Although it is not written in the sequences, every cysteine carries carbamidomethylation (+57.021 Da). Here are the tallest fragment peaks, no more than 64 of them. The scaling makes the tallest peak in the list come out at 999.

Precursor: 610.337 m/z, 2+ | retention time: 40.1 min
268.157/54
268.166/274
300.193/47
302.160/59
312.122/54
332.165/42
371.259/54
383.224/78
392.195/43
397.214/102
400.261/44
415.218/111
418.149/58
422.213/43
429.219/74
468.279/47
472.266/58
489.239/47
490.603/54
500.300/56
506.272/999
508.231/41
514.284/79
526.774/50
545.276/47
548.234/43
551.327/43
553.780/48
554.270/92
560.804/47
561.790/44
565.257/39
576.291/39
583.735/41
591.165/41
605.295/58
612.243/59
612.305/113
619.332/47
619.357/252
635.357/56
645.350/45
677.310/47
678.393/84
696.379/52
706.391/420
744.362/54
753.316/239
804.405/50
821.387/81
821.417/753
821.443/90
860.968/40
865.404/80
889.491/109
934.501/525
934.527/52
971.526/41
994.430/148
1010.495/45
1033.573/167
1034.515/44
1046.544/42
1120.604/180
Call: VSVLDSIPYAR 0.99
Molecular formula: C55H90N14O17
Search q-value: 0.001
Protein: PaaI-family thioesterase (CCNA_03761, A0A0H3CFV5)
Location: 9-19
Cleavage: one end was not made by the enzyme
Order taken from the database: P8-R11
Assigned peaks: {"b3-H2O": 268.17, "SVL internal": 300.19, "y3-NH3": 392.20, "SVLD internal": 415.22, "y4": 506.27, "b5": 514.28, "y10 2+": 560.80, "y5": 619.36, "y6": 706.39, "y7": 821.42, "y8": 934.50, "y9": 1033.57, "y10": 1120.60}

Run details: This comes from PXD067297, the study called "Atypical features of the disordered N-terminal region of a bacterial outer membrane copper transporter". The material is from Caulobacter vibrioides NA1000. Experimental condition: strain: NA1000; medium: PYE. Enzyme: trypsin. The mass spectrometer was timsTOF Pro.